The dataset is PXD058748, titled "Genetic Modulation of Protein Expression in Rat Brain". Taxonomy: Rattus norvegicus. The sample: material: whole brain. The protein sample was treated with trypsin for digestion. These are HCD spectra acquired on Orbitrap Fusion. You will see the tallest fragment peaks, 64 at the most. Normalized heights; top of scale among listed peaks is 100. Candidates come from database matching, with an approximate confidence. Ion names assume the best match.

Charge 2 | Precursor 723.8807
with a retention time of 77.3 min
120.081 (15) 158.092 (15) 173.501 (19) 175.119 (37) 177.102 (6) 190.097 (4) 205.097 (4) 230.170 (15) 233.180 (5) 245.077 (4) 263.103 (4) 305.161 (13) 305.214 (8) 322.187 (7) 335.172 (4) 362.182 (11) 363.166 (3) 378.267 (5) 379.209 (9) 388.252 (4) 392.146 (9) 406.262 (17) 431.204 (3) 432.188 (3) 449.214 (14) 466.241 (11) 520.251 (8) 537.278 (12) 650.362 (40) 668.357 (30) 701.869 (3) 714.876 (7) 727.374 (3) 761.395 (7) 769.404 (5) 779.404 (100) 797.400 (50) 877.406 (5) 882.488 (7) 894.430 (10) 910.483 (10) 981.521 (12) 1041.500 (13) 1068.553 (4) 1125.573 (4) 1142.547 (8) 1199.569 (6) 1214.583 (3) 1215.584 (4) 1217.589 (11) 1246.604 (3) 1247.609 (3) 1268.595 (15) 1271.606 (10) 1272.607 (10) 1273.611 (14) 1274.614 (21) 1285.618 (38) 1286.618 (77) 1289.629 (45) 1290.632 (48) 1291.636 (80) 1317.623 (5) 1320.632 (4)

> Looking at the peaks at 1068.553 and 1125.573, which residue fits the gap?
With a residue mass of 57.021, glycine (G) matches the gap of 57.020.

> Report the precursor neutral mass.
The expression (m/z − 1.00728) × 2 evaluates to 1445.747 Da.

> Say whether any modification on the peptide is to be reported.
Yes, as follows: a TMTpro tag on the N-terminus.

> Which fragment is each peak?
mz,ion
175.119,y1 +R
322.187,y2 +F
379.209,y3 +G
466.241,y4 +S
537.278,y5 +A
650.362,y6 +I
779.404,y7 +E
894.430,y8 +D
1041.500,y9 +F
406.262,b1 +[+304.2071]-T
668.357,b3 +FD
797.400,b4 +E
910.483,b5 +I
981.521,b6 +A
1068.553,b7 +S
1125.573,b8 +G
158.092,y1-NH3
305.161,y2-NH3
362.182,y3-NH3
449.214,y4-NH3
520.251,y5-NH3
761.395,y7-H2O
877.406,y8-NH3
378.267,a1
769.404,a4
882.488,a5
714.876,prec-H2O²⁺
177.102,int GF-CO
205.097,int GF
245.077,int DE
263.103,int FD
363.166,int ASGF
392.146,int FDE
120.081,imm(F)
305.214,whole tag

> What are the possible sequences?
[+304.2071]-TFDEIASGFR
Confidence: firm

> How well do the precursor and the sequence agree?
The calculated m/z equals 723.8810; accordingly, the error equals -0.5 ppm.

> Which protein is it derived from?
Solute carrier family 2, facilitated glucose transporter member 1 (Slc2a1, P11167), residues 459 to 468.

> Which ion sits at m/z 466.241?
Assignment for m/z 466.241: y4, i.e. the last 4 residues (SGFR), charge 1+.

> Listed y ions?
y1, y2, y3, y4, y5, y6, y7, y8 and y9.